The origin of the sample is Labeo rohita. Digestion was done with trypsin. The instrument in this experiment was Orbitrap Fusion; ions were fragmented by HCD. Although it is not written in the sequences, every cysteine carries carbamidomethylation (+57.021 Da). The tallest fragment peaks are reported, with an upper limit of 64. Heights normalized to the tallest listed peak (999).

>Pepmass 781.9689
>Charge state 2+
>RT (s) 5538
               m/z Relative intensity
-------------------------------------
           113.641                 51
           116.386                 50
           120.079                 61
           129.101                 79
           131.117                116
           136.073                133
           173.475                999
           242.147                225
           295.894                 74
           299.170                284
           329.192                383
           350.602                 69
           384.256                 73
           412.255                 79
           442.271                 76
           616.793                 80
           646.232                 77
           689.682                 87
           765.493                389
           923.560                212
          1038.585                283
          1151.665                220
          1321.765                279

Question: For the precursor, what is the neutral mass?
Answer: The m/z less the proton mass (1.00728), all multiplied by 2, is 1561.923 Da.

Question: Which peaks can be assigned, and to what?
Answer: y3+ +PGR = 329.192 | y4+ +L = 442.271 | y7+ +PLL = 765.493 | y9+ +SA = 923.560 | y10+ +D = 1038.585 | y11+ +L = 1151.665 | y13+ +GL = 1321.765 | b2+ +LQ = 242.147 | b3+ +G = 299.170 | b4+ +L = 412.255 | a4+ = 384.256

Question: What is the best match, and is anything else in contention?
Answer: LQGLLDSAPLLLPGR - 0.99

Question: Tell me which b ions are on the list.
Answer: b2, b3 and b4.

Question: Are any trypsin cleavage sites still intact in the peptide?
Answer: None.